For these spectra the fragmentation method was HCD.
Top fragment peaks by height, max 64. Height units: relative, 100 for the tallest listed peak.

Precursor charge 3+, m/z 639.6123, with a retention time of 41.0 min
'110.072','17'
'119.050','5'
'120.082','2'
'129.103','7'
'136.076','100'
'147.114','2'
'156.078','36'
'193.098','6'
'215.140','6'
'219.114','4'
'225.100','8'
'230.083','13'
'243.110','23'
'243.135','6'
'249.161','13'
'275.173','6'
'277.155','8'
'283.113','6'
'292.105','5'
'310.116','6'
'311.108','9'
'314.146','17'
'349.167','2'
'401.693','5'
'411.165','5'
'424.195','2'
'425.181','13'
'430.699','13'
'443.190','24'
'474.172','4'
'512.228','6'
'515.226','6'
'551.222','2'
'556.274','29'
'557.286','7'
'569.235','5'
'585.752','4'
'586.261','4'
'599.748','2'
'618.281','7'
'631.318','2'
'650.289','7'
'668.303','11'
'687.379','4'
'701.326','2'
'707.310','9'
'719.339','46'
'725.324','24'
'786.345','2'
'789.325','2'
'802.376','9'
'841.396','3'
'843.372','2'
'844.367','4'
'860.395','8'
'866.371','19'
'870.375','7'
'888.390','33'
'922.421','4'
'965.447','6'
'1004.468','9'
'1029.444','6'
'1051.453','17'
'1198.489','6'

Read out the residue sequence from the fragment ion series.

The precursor, m/z 639.6123 with charge state 3+, has neutral mass 1915.815 Da.

y series read C-terminus first; origin at water plus a proton (19.018):
y1 156.078: +137.060 = H
y2 243.110: +87.032 = S
y3 314.146: +71.036 = A
y4 443.190: +129.044 = E
y5 556.274: +113.084 = L/I
y6 719.339: +163.065 = Y
y7 866.371: +147.032 = M(+15.99)
y8 1029.444: +163.073 = Y
How far from the last y ion to MH+? 887.38 = a gap, left open

b-ion ladder, read starting at the N-terminus, from a single proton (1.007):
b? 310.116: +309.109 = a gap, left open
b? 411.165: +101.049 = T
b? 569.235: +158.070 = a gap that could be A + S, or G + T
b? 668.303: +99.068 = V
b? 725.324: +57.021 = G
b? 888.390: +163.066 = Y
b? 1051.453: +163.063 = Y
b? 1198.489: +147.036 = M(+15.99)

So far the sequence reads <309.109>T<158.070>VGYYM[+15.9949]YLEASH, with masses in place of the unread parts. L is written for L/I.

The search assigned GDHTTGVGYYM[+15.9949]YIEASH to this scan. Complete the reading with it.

309.109 = GDH (calculated 309.107)
158.070 = TG (calculated 158.069)
The peptide's calculated mass is 1915.805 Da.

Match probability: 0.99
Peaks accounted for: imm. H 110.072; imm. Y 136.076; y1 156.078; int. IE-CO 215.140; y2-H2O 225.100; y2 243.110; int. IE 243.135; int. YI-CO 249.161; int. YI 277.155; int. YM[+15.9949]-CO 283.113; b3-H2O 292.105; b3 310.116; int. YM[+15.9949] 311.108; y3 314.146; b4 411.165; int. M[+15.9949]YI 424.195; y4-H2O 425.181; y4 443.190; int. YYM[+15.9949] 474.172; y8^2 515.226; b6-H2O 551.222; y5 556.274; b6 569.235; b11^2 599.748; precursor-CH4SO^3 618.281; b7-H2O 650.289; b7 668.303; y6-H2O 701.326; b8-H2O 707.310; y6 719.339; b8 725.324; y7-CH4SO 802.376; a9 860.395; y7 866.371; b9-H2O 870.375; b9 888.390; y8-CH4SO 965.447; y8 1029.444; b10 1051.453; b11 1198.489